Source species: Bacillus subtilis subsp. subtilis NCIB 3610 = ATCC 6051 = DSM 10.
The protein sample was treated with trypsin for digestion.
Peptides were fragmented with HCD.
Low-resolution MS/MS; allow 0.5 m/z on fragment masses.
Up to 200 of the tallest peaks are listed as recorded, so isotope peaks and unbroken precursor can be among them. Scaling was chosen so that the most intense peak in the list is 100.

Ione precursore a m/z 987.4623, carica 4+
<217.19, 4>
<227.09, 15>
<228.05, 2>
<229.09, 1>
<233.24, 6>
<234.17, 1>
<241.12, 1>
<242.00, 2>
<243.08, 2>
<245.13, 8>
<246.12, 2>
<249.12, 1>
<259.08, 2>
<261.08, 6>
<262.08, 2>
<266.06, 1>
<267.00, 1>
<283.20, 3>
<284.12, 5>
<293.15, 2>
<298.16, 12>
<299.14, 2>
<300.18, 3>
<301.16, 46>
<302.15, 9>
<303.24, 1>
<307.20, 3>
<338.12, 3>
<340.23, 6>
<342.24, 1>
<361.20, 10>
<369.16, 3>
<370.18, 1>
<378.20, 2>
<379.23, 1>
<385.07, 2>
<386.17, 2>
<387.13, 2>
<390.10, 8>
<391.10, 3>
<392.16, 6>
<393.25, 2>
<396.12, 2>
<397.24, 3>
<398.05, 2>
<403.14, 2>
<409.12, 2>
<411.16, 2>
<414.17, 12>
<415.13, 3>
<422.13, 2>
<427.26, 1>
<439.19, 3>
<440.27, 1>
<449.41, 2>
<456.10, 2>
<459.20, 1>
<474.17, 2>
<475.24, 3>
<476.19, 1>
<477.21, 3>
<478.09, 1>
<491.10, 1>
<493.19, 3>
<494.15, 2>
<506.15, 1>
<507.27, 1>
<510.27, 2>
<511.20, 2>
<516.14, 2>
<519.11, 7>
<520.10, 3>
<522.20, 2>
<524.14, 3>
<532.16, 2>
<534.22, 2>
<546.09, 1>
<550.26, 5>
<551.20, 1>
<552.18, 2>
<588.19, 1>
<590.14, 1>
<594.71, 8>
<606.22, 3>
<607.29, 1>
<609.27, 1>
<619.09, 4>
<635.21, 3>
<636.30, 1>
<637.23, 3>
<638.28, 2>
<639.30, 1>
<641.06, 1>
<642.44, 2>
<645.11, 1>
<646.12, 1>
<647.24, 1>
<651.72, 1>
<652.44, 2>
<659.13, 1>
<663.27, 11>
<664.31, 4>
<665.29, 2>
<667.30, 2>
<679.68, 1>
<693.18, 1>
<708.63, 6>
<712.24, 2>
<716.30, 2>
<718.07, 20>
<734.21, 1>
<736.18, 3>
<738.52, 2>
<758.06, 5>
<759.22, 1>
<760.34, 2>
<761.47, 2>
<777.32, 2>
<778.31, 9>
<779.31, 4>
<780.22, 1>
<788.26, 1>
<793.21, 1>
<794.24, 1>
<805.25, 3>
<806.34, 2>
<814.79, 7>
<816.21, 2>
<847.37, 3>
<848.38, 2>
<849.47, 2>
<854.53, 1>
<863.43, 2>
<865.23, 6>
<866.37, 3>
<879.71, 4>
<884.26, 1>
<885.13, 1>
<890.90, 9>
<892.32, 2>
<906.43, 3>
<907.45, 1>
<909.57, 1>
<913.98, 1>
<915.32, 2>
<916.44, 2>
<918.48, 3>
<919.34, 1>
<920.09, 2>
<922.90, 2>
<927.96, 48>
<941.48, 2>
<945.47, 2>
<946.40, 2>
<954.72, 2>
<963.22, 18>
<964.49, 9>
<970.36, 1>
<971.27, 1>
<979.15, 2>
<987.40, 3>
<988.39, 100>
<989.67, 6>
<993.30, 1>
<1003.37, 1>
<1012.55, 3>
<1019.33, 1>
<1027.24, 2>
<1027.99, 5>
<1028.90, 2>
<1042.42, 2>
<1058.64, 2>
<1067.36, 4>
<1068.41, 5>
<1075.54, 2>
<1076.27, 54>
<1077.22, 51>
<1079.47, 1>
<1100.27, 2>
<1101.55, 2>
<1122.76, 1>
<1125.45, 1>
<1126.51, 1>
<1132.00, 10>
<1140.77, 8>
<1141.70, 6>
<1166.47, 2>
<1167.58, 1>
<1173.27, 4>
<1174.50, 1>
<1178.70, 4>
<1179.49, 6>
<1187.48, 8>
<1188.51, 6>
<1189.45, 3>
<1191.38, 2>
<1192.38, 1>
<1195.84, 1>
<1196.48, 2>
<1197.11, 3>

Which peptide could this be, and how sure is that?
NGEIPFFTGIDSPYEEPEAPELVLDSGQHDREAC(cam)K
Assignment confidence: confident
Competing matches: none

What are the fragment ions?
1076.27 → y19^2
301.16 → b3
718.07 → y19^3
963.22 → y17^2
414.17 → b4
663.27 → y5
1132.00 → y20-NH3^2 or y20-H2O^2
361.20 → y3-NH3
778.31 → y6
1140.77 → y20^2
1187.48 → y10
1188.51 → y10 13C
758.06 → y13^2
284.12 → b3-NH3
779.31 → y6 13C
664.31 → y5 13C
307.20 → y2
415.13 → b4 13C
906.43 → b8
378.20 → y3
511.20 → b5
507.27 → y4
907.45 → b8 13C

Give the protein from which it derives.
Probable adenylyl-sulfate kinase (cysC, O34577), residues 151 to 185.

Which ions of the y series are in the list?
y2, y3, y4, y5, y6, y10, y13, y17, y19 and y20.